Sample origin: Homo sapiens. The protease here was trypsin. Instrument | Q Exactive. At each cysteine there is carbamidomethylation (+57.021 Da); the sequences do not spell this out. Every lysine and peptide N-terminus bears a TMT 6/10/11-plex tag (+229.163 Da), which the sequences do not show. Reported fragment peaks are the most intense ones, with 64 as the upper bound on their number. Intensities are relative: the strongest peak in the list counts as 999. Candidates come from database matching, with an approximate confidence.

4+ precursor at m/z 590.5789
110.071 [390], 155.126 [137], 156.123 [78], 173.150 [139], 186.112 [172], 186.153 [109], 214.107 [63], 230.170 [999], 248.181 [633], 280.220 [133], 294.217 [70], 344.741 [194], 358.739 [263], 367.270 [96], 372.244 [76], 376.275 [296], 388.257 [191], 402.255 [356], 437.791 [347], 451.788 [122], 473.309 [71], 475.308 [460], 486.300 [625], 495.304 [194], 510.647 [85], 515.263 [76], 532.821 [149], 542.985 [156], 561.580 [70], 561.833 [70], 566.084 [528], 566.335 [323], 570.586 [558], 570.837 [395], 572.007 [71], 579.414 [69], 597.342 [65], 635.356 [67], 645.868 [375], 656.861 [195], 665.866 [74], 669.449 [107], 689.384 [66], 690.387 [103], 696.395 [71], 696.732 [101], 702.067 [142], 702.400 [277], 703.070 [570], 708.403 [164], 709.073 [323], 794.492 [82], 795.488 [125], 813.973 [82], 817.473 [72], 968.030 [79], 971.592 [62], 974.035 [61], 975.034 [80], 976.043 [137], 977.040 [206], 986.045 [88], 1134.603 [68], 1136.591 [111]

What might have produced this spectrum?
KESVS[Phospho]PEDSEKK
Match probability: 98%
Other candidates: none

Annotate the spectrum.
whole tag = 230.170, b5-H3PO4++ = 486.300, prec-H3PO4++++ = 566.084, y4++ = 475.308, y7++ = 645.868, b3++ = 402.255, prec-H3PO4++++ M+1 = 566.335, y1 = 376.275, b2++ = 358.739, b8-H3PO4++ = 656.861, y5++ = 532.821, b4++ = 451.788, y2++ = 367.270, b1++ = 294.217, y6++ = 597.342, b5-H3PO4 = 971.592

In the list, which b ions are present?
b1, b2, b3 and b4.

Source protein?
Replication factor C subunit 1 (RFC1, P35251), residues 364 to 375.

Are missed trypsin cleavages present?
n = 2; after K1 and K11.